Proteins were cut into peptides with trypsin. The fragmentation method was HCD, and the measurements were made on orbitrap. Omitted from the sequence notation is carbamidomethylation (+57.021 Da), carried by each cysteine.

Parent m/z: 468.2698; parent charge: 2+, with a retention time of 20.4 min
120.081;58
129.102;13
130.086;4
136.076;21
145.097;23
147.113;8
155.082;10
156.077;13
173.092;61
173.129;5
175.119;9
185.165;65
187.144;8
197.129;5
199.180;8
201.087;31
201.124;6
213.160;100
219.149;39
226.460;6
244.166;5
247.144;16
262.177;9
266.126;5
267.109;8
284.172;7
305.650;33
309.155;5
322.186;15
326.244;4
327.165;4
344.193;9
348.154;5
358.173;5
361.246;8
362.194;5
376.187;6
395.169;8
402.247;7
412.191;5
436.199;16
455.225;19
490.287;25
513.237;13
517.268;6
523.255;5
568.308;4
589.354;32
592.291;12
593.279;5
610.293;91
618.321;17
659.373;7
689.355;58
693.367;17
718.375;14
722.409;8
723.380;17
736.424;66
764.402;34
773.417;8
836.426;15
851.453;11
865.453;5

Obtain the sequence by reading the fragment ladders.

The precursor appears at m/z 468.2698 with charge 2+; its neutral mass is 934.525 Da.

y ladder as read from the C-terminus, with water plus a proton (19.018) as the base:
y1 156.077: +137.059 = H
y3 412.191: +256.114 = maybe Q + Q
y4 513.237: +101.046 = T
y5 610.293: +97.056 = P
y6 723.380: +113.087 = L/I
Difference between MH+ and the last y ion: 212.15 = a gap, perhaps L/I + V

b series, N-terminal end first, starting from the mass of a proton (1.007):
b2 213.160: +212.153 = a gap, perhaps L/I + V
b3 326.244: +113.084 = L/I

Putting the steps together: {212.153}LPT{256.114}H. This is not a full sequence. Read L as L or I.

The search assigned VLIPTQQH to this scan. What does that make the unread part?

The gap of 212.153 is VL, calculated 212.152.
The gap of 256.114 is QQ, calculated 256.117.
Its calculated mass is 934.524 Da, and the precursor gives 934.525.

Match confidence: secure, 98%
Annotated peaks: 156.077: y1 | 185.165: a2 | 213.160: b2 | 266.126: y2-H2O | 267.109: y2-NH3 | 305.650: y5^2 | 309.155: internal PTQ-H2O | 326.244: b3 | 327.165: internal PTQ | 358.173: internal TQQ | 362.194: y6^2 | 395.169: y3-NH3 | 412.191: y3 | 455.225: internal PTQQ | 513.237: y4 | 592.291: y5-H2O | 610.293: y5 | 723.380: y6